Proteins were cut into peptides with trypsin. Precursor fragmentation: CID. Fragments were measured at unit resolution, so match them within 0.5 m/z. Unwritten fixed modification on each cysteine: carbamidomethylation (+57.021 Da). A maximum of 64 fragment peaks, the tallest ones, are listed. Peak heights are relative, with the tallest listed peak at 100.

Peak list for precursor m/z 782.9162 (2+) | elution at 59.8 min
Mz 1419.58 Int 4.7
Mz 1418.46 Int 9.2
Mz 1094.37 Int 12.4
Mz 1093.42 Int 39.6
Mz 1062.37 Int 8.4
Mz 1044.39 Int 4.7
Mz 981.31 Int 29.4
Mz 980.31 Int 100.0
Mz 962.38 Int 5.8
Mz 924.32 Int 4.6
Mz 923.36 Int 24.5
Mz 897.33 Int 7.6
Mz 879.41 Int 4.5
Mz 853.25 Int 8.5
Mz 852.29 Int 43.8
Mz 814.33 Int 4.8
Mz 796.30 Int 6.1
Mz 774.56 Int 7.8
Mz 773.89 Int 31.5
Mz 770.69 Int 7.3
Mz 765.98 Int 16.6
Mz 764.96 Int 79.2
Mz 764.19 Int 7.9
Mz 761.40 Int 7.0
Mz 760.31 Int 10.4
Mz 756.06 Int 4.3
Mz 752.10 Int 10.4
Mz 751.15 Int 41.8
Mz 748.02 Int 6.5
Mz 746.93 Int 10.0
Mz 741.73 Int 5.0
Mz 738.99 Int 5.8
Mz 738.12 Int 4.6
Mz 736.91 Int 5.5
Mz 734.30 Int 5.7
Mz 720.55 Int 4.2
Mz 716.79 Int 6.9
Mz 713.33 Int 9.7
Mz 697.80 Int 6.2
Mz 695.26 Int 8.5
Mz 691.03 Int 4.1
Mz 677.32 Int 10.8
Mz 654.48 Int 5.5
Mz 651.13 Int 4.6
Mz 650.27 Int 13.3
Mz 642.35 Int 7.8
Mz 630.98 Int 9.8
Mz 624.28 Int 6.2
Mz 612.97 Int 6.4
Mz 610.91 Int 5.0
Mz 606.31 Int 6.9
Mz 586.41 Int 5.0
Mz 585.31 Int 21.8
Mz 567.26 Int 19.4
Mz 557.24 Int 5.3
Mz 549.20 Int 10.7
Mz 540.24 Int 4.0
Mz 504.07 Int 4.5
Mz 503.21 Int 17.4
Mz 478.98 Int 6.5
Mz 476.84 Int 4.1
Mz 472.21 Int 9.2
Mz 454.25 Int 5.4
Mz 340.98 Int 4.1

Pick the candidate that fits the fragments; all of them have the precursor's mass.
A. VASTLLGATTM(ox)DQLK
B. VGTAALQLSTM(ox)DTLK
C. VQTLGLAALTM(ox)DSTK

VASTLLGATTM(ox)DQLK, option A.

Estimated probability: 99%
Fragment annotation: 503.21 -> y4 | 650.27 -> y5 | 751.15 -> y6 | 852.29 -> y7 | 923.36 -> y8 | 980.31 -> y9 | 1093.42 -> y10 | 654.48 -> y12++ | 697.80 -> y13++ | 472.21 -> b5 | 585.31 -> b6 | 642.35 -> b7 | 713.33 -> b8 | 814.33 -> b9 | 1062.37 -> b11 | 734.30 -> y6-NH3 | 962.38 -> y9-H2O | 454.25 -> b5-H2O | 567.26 -> b6-H2O | 624.28 -> b7-H2O | 695.26 -> b8-H2O | 796.30 -> b9-H2O | 897.33 -> b10-H2O | 1044.39 -> b11-H2O | 557.24 -> a6 | 773.89 -> precursor-H2O++ | 504.07 -> y4 13C | 586.41 -> b6 13C | 651.13 -> y5 13C | 752.10 -> y6 13C | 853.25 -> y7 13C | 924.32 -> y8 13C | 981.31 -> y9 13C | 1094.37 -> y10 13C